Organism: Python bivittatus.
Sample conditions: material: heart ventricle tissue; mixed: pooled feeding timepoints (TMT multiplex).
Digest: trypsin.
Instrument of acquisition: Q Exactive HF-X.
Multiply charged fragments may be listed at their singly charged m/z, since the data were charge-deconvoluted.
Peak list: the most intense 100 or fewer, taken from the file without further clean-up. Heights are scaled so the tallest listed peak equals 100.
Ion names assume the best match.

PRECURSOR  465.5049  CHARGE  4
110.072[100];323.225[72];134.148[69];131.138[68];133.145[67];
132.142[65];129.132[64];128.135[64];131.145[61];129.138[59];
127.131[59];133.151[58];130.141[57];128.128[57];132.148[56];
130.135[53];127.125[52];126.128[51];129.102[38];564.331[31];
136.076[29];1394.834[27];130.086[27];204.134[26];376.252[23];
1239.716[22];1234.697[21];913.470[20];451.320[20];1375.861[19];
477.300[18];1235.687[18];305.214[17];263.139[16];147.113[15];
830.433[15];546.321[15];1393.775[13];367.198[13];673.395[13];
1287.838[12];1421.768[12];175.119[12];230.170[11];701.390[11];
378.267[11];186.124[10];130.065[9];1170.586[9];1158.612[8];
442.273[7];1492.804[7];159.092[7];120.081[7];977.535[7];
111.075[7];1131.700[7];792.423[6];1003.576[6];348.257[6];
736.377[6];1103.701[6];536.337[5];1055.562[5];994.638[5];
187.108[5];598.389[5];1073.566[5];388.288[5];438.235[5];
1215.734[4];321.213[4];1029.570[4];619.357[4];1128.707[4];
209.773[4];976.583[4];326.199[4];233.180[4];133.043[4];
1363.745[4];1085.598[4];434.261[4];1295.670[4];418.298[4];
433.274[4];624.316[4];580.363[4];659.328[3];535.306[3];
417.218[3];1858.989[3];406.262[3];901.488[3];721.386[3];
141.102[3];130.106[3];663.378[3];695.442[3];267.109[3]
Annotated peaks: y1 (451.320), y6 (1029.570), y7 (1158.612), y8 (1295.670), b1 (376.252), b2 (477.300), b3 (564.331), b4 (701.390), b5 (830.433), b3-H2O (546.321), b6-H2O (913.470), b8-H2O (1170.586), a1 (348.257), a3 (536.337), a4 (673.395), p (1858.989), imm(H) (110.072), imm(Y) (136.076), imm(W) (159.092), cleaved tag (305.214), reporter ion (126.128), reporter ion (127.125), reporter ion (127.131), reporter ion (128.128), reporter ion (128.135), reporter ion (129.132), reporter ion (129.138), reporter ion (130.135), reporter ion (130.141), reporter ion (131.138), reporter ion (131.145), reporter ion (132.142), reporter ion (132.148), reporter ion (133.145), reporter ion (133.151), reporter ion (134.148), imm(H) M+1 (111.075)
Shortlist: {"[TMTpro]-ATSHETWAYGK[TMTpro]": "98%"}
Matched intensity: 69% | Bonds covered: 6 of 10 | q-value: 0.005 | Protein match: Alpha-actinin-2 (LOC103049266, A0A9F2WJN7) | Position in protein: 338-348 | Protein's organism: Python bivittatus